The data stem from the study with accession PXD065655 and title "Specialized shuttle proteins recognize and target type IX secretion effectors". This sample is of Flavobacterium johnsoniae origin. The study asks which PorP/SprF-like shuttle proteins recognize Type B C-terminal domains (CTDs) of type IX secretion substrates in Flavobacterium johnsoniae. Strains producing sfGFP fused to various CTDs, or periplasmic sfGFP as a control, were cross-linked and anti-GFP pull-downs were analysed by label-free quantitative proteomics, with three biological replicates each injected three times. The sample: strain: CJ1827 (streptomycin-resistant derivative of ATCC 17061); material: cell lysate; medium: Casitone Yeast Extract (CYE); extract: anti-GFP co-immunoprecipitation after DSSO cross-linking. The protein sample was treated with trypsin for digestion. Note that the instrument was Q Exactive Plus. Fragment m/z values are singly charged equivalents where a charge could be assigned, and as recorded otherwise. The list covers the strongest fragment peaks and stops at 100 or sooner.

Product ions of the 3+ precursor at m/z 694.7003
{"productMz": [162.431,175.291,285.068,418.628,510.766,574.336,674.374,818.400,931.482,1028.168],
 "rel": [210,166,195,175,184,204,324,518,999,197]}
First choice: [Gln->pyro-Glu]-QLVHIEDLINSYSIQAQK (low)
Matched peaks: [(674.374, "y(6)"), (574.336, "b(5)"), (818.400, "b(7)"), (931.482, "b(8)"), (510.766, "y(9)-H2O 2+")]